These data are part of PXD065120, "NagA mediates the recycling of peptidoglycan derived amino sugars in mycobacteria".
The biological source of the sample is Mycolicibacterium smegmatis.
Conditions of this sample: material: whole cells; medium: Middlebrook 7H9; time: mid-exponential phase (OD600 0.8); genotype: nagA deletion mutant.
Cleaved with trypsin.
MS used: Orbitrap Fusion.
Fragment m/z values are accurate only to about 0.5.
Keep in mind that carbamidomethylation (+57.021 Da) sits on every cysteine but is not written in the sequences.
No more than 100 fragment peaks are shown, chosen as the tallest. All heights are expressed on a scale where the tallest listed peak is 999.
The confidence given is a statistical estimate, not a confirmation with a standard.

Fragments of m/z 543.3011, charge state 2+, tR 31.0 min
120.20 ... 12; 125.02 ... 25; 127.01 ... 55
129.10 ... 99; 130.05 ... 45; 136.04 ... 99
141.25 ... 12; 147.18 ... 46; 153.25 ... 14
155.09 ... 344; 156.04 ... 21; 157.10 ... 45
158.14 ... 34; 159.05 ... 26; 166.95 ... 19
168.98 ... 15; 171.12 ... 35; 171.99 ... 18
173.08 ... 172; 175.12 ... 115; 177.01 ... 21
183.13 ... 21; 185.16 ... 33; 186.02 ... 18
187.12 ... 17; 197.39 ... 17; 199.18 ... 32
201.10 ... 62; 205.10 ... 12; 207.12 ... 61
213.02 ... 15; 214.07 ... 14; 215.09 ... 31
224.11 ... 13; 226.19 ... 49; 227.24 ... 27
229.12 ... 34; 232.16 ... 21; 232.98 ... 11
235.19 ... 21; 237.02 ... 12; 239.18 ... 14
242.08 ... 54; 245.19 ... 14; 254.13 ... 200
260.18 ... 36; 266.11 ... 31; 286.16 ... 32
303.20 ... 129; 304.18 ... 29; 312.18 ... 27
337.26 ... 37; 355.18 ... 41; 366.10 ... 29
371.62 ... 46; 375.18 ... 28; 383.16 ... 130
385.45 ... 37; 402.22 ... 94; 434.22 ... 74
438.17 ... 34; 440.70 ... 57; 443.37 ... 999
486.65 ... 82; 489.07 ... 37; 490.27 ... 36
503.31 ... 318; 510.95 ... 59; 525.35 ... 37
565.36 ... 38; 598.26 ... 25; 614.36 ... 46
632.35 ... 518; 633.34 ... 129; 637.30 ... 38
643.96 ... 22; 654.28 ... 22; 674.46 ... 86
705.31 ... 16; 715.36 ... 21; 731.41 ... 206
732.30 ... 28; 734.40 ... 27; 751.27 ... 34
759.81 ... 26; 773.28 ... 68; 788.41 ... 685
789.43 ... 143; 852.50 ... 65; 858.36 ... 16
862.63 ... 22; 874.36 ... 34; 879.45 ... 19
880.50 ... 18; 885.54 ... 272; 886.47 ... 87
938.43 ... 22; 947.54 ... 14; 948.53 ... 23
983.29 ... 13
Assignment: LSPGVETVGAR [very strong, 99%]
Theoretical neutral mass: 1084.5877 Da | Mass error: -0.0 ppm | Share of listed intensity explained: 59% | Bond coverage: 9 of 10 | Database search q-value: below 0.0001 | Source protein: Transcription-repair-coupling factor (mfd, A0R3C5) | Measured neutral mass: 1084.588 Da | Stretches of unproven order: G9-A10
Ions assigned:
m/z 157.10: y1-H2O
m/z 173.08: a2
m/z 175.12: y1
m/z 183.13: b2-H2O
m/z 201.10: b2
m/z 229.12: y2-NH3
m/z 286.16: y3-NH3
m/z 303.20: y3
m/z 337.26: b4-H2O
m/z 355.18: b4
m/z 402.22: y4
m/z 443.37: y9(2+)
m/z 486.65: y10(2+)
m/z 503.31: y5
m/z 565.36: b6-H2O
m/z 614.36: y6-H2O
m/z 632.35: y6
m/z 633.34: y6 M+1
m/z 731.41: y7
m/z 732.30: y7 M+1
m/z 788.41: y8
m/z 789.43: y8 M+1
m/z 885.54: y9
m/z 886.47: y9 M+1